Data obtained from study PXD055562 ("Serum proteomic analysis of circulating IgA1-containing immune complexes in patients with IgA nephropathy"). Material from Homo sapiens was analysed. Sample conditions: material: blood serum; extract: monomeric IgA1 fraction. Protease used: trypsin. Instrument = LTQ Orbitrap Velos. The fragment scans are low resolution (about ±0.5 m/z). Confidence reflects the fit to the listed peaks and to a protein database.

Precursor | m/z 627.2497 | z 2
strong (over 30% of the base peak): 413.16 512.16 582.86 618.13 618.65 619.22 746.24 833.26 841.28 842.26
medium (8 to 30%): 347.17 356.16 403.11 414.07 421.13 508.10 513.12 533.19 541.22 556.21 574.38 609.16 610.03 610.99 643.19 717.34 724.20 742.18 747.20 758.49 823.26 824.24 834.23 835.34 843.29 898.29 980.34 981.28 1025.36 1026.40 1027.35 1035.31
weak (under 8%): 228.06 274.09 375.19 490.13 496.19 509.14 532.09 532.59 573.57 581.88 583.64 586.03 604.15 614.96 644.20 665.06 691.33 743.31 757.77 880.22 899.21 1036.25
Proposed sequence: GDTFSCMVGHEA
Confidence: firm, 99%
Alternative assignments: none in contention
Mass error: -0.3 ppm | Bonds covered: 10 of 11 | Protein: Immunoglobulin heavy constant alpha 1 (IGHA1, P01876) | Cleavage: one end was not made by the enzyme | Order not fixed by the main ion series: G1-D2
Matched peaks:
618.13: p-H2O++
413.16: y4+
841.28: b8+
582.86: b11++
833.26: y8+
512.16: y5+
842.26: b8+ isotope
746.24: y7+
823.26: b8-H2O+
541.22: y10++
834.23: y8+ isotope
414.07: y4+ isotope
742.18: b7+
356.16: y3+
898.29: b9+
643.19: y6+
980.34: y9+
1035.31: b10+
508.10: b5+
747.20: y7+ isotope
513.12: y5+ isotope
403.11: b4-H2O+
824.24: b8-H2O+ isotope
981.28: y9+ isotope
421.13: b4+
724.20: b7-H2O+
490.13: b5-H2O+
274.09: b3+
1036.25: b10+ isotope
644.20: y6+ isotope
509.14: b5+ isotope
743.31: b7+ isotope
880.22: b9-H2O+
899.21: b9+ isotope